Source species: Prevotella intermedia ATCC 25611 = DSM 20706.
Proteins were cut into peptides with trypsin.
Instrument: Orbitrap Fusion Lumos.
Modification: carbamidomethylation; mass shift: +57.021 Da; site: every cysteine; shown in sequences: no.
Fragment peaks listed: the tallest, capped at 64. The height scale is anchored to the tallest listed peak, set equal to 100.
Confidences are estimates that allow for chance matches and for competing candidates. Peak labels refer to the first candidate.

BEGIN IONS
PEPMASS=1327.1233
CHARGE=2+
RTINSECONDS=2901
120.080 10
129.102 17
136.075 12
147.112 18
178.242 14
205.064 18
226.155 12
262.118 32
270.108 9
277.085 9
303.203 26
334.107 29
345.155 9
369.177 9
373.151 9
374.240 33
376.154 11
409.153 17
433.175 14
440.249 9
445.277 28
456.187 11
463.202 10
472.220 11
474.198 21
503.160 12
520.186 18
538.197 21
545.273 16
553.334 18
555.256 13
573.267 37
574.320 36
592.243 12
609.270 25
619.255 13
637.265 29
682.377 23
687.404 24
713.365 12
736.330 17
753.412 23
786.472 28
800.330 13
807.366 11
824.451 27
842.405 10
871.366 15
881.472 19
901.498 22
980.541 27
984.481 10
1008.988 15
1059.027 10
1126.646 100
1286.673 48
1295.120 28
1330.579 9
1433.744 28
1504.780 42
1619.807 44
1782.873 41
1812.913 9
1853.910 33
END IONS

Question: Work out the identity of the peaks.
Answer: {"147.11": "y1 +K", "303.20": "y3 +GV", "374.24": "y4 +A", "445.28": "y5 +A", "574.32": "y6 +E", "687.40": "y7 +I", "786.47": "y8 +V", "901.50": "y9 +D", "1126.65": "y11 +PK", "1286.67": "y12 +C", "1433.74": "y13 +F", "1504.78": "y14 +A", "1619.81": "y15 +D", "1782.87": "y16 +Y", "1853.91": "y17 +A", "1008.99": "y18(2+) +Y", "262.12": "b3 +GFG", "409.15": "b4 +M[+15.9949]", "538.20": "b5 +E", "637.27": "b6 +V", "800.33": "b7 +Y", "871.37": "b8 +A", "129.10": "y1-H2O", "345.16": "b4-CH4SO", "474.20": "b5-CH4SO", "520.19": "b5-H2O", "573.27": "b6-CH4SO", "619.26": "b6-H2O", "736.33": "b7-CH4SO", "807.37": "b8-CH4SO", "609.27": "a6", "1295.12": "parent-CH4SO(2+)", "205.06": "internal-GM[+15.9949]", "226.16": "internal-PK", "277.09": "internal-M[+15.9949]E", "334.11": "internal-GM[+15.9949]E", "376.15": "internal-M[+15.9949]EV", "433.18": "internal-GM[+15.9949]EV", "440.25": "internal-PKDV", "553.33": "internal-PKDVI", "682.38": "internal-PKDVIE", "120.08": "imm F", "136.08": "imm Y"}

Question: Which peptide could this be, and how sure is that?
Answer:
- GFGM[+15.9949]EVYAYDAFCPKDVIEAAGVK - 0.99

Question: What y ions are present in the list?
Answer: y1, y3, y4, y5, y6, y7, y8, y9, y11, y12, y13, y14, y15, y16, y17 and y18.

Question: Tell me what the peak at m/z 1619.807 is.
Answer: m/z 1619.807 is identified as y15, representing the last 15 residues (DAFCPKDVIEAAGVK), charge 1+.

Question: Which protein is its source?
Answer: 3-phosphoglycerate dehydrogenase (CLI71_10720, A0A0H5BLP7), residues 153 to 176; number of other genes with the same peptide: 1.